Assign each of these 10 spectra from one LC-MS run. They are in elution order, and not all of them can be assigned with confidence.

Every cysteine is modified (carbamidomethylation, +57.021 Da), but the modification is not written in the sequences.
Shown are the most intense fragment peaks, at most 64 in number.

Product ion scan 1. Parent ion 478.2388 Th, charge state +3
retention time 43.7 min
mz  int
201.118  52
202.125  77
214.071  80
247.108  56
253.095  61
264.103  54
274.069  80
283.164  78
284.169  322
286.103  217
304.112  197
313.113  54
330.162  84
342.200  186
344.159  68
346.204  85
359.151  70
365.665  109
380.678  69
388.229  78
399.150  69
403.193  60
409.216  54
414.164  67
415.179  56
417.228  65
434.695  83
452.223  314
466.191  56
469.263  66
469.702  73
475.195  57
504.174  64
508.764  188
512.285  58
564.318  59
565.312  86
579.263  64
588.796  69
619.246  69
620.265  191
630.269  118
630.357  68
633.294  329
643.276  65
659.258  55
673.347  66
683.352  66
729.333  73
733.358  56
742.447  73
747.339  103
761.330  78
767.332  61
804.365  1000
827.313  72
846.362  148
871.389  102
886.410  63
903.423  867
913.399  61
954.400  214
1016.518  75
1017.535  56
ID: STDIIVGNSFDHK, 0.50; else STDLIVGNSFDHK, 0.50
The I/L forms fit the peaks equally well.
Peak labels for the leading candidate: 804.37 y_7, 903.42 y_8, 633.29 y_5, 284.17 y_2, 452.22 y_8++, 286.10 b_3-H2O, 304.11 b_3, 508.76 y_9++, 365.67 y_6-NH3++, 747.34 y_6, 565.31 y_10++, 1016.52 y_9, 729.33 y_6-H2O, 673.35 y_12++, 886.41 y_8-NH3, 253.10 internal-DH

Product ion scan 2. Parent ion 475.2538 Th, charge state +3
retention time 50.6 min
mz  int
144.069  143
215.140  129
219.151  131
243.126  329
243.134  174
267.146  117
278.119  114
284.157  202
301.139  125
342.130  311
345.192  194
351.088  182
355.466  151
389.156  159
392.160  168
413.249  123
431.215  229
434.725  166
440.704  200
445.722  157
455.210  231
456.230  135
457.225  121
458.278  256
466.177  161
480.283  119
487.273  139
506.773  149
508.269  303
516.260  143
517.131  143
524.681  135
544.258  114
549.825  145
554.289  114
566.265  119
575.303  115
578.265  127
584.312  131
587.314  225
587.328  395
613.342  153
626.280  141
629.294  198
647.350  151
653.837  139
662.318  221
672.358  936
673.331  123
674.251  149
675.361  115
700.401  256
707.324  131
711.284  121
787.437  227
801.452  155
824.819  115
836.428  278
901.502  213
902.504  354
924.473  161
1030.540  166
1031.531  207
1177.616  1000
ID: VFFETKPEDLAK, 0.90
Theoretical neutral mass: 1422.7395 Da
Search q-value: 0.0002
Peak labels: 1177.62 y_10, 672.36 y_6, 342.13 internal-PED, 901.50 y_8, 1030.54 y_9, 506.77 y_9-H2O++, 653.84 y_11-H2O++, 219.15 a_2, 575.30 y_5

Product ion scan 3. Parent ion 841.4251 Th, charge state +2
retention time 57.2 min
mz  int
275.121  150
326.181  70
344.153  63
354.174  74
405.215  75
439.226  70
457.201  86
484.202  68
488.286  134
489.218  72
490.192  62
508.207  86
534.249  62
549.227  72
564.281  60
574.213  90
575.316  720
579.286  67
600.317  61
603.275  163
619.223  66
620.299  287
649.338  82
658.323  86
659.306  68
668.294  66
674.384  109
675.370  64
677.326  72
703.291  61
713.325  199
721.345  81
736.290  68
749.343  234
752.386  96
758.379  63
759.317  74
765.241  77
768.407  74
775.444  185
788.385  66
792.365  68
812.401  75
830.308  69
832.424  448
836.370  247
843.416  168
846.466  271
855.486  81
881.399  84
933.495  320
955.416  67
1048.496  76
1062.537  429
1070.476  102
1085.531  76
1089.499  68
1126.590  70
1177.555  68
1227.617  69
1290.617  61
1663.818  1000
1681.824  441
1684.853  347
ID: GALNTYESATVSLEAR, 0.90
Theoretical neutral mass: 1680.8319 Da
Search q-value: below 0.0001
Peak labels: 575.32 y_5, 832.42 parent-H2O++, 1681.82 parent, 1062.54 y_10, 933.50 y_9, 620.30 b_6, 846.47 y_8, 836.37 b_8, 749.34 b_7, 775.44 y_7, 603.28 b_6-NH3, 488.29 y_4, 674.38 y_6, 721.35 a_7, 439.23 b_5-H2O, 1177.56 b_12-NH3, 1290.62 b_13-NH3

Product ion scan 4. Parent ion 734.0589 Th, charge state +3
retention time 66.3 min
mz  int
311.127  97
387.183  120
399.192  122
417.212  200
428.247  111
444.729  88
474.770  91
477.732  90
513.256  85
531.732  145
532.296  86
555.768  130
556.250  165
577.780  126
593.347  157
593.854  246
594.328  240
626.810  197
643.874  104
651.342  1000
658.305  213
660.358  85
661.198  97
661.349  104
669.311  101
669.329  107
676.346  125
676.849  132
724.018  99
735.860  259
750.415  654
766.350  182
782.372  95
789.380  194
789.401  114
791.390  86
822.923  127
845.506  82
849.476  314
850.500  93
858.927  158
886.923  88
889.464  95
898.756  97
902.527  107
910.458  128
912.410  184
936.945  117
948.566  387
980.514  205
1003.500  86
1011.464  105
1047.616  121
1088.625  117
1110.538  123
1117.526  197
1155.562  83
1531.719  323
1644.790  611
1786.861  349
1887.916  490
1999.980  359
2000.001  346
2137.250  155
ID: LQPESQNLNEVVVVGYGVQK, 0.90
Theoretical neutral mass: 2199.1535 Da
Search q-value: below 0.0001
Peak labels: 651.34 y_6, 750.42 y_7, 948.57 y_9, 849.48 y_8, 594.33 y_5, 910.46 b_8, 1047.62 y_10, 474.77 y_9++

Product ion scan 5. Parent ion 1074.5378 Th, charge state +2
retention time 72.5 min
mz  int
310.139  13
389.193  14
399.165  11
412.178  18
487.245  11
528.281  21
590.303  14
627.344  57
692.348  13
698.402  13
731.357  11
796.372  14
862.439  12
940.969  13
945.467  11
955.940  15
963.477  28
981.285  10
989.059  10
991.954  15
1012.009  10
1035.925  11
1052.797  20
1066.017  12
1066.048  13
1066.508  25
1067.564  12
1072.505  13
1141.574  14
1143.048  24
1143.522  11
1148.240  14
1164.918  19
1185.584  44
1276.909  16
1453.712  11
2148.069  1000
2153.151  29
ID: DGNKLVAENMIPFEEINSK, 0.90
Theoretical neutral mass: 2147.0569 Da
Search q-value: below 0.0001
Peak labels: 2148.07 parent, 627.34 b_6, 1185.58 b_11, 963.48 y_8, 528.28 b_5, 590.30 y_5, 1072.51 b_10, 1066.02 parent-NH3++, 945.47 y_8-H2O

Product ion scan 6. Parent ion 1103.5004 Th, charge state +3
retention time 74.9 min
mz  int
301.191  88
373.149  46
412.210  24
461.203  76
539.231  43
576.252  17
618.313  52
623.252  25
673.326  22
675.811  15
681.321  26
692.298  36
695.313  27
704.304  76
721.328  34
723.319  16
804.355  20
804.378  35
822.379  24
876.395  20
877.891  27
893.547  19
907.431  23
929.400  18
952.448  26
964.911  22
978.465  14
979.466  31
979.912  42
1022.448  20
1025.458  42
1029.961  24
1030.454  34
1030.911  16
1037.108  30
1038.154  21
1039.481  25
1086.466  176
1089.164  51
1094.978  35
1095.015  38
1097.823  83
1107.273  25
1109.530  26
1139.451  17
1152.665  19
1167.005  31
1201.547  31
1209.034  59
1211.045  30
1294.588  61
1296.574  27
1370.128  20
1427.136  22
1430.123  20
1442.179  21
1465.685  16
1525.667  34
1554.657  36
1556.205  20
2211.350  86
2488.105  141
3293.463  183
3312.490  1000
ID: TVMENFVAFVDKCCAADDKEACFAVEGPK, 0.90
Theoretical neutral mass: 3307.4658 Da
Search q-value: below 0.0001
Peak labels: 2488.11 y_22, 301.19 y_3, 1097.82 parent-NH3+++, 461.20 b_4, 704.30 b_6-H2O, 1209.03 y_21++, 618.31 y_11++, 979.91 b_17++, 1554.66 y_27++, 804.38 y_15++, 1201.55 b_21++, 877.89 b_15-H2O++, 1039.48 b_9, 907.43 y_8, 804.36 b_7-NH3, 1022.45 b_9-NH3, 1465.69 y_13, 675.81 y_12++, 978.47 y_9

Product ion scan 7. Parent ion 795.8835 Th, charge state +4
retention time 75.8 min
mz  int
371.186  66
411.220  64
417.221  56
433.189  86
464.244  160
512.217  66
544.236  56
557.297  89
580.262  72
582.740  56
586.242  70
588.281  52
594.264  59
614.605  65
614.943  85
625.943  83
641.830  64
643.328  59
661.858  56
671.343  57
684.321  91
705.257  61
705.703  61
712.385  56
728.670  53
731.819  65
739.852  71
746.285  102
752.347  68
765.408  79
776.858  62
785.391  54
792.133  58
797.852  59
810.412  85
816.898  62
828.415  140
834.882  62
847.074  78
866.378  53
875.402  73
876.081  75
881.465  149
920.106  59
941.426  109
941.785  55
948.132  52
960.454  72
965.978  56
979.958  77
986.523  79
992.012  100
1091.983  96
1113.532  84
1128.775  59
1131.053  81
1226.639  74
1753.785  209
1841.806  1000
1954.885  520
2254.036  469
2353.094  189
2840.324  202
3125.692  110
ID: LDLSQAEAVADLISSDNEASHHIAMQQMR, 0.90
Theoretical neutral mass: 3179.4976 Da
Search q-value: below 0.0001
Peak labels: 1841.81 y_16, 1954.89 y_17, 2254.04 y_20, 2353.09 y_21, 828.42 b_8, 1091.98 y_19++, 557.30 b_5, 614.94 y_16+++ isotope, 810.41 b_8-H2O, 1113.53 b_11, 1226.64 b_12, 875.40 y_24+++, 614.61 y_16+++, 411.22 b_4-H2O, 776.86 y_13++

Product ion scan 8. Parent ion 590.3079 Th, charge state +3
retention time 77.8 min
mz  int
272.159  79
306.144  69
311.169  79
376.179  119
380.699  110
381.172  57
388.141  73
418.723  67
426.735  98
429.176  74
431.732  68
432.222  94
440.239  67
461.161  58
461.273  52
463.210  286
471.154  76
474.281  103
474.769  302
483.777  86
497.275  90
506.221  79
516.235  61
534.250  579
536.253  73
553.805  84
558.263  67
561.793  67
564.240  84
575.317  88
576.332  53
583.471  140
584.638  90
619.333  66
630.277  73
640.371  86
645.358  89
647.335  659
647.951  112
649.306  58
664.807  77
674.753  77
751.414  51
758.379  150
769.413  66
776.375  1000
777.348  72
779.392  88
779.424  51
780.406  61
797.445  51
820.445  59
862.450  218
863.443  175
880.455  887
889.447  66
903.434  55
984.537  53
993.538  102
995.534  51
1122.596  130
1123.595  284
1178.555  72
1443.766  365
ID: YTILM(ox)NKLQDSAVEK, 0.50
Peak labels: 776.38 y_7, 880.46 b_7, 862.45 b_7-H2O, 993.54 b_8, 432.22 b_7-NH3++, 497.28 b_8++

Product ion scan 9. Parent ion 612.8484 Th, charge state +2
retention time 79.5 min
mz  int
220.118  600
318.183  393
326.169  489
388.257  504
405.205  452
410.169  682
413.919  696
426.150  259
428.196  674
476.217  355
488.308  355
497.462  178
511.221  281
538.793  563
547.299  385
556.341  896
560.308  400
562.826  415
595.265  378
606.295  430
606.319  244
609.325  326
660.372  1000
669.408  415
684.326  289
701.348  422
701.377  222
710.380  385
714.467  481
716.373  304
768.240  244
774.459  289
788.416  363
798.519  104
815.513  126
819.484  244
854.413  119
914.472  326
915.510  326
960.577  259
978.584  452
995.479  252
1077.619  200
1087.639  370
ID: M(ox)VYTILDLIK, 0.90
Theoretical neutral mass: 1223.6835 Da
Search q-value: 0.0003
Peak labels: 410.17 b_3, 714.47 y_6, 978.58 y_8, 606.30 b_5-H2O, 560.31 b_5-CH4SO, 788.42 b_7-CH4SO, 488.31 y_4, 511.22 b_4, 960.58 y_8-H2O, 815.51 y_7

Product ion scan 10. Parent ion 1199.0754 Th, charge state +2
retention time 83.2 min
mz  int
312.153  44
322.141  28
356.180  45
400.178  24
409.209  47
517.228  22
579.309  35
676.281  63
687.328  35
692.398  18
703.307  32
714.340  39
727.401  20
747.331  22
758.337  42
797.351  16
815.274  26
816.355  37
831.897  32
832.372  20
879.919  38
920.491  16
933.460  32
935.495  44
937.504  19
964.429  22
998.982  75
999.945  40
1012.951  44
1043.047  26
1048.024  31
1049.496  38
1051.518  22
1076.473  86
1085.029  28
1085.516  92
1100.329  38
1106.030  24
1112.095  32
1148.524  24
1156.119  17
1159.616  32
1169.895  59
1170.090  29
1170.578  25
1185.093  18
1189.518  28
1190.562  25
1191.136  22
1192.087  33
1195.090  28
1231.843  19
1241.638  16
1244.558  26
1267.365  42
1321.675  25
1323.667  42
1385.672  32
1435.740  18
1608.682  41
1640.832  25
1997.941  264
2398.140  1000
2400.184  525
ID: IDATPMEGFNPAAFNEILGFDK, 0.90
Theoretical neutral mass: 2396.1358 Da
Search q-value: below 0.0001
Peak labels: 1076.47 b_10, 998.98 y_18++, 409.21 y_3, 935.50 y_8, 758.34 b_7, 1049.50 y_19++, 579.31 y_5, 1085.03 y_20++, 1244.56 b_12, 1190.56 parent-NH3++, 1321.68 y_12, 1435.74 y_13, 692.40 y_6, 797.35 b_8-H2O

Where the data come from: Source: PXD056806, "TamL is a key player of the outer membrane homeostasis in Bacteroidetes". The sample comes from Flavobacterium johnsoniae. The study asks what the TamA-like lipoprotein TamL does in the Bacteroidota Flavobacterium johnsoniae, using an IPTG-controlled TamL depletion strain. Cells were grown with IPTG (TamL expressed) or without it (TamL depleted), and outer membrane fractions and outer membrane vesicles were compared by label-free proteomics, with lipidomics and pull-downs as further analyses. The sample: medium: CYE medium. Protein digestion was performed with trypsin. MS/MS acquired on timsTOF Pro.